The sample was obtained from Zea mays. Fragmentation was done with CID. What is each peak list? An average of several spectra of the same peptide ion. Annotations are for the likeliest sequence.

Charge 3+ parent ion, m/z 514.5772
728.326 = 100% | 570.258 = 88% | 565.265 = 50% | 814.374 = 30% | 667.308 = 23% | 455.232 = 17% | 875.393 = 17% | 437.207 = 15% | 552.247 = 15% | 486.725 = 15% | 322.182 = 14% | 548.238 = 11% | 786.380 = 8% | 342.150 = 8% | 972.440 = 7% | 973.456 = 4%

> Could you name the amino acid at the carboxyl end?
Arginine (R)

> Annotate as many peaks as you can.
322.182 → y2+
342.150 → b3+
437.207 → y3+
455.232 → b4+
486.725 → y7++
548.238 → y4-NH3+
552.247 → b5-H2O+
565.265 → y4+
570.258 → b5+
667.308 → b6+
728.326 → y5+
786.380 → a7+
814.374 → b7+
875.393 → y6+
972.440 → y7+
973.456 → y7+ isotope

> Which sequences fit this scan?
HGFLDPFYQDFR (0.99)

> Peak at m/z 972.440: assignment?
m/z 972.440 is assigned as y7+, that is, the last 7 residues (PFYQDFR), charge 1+.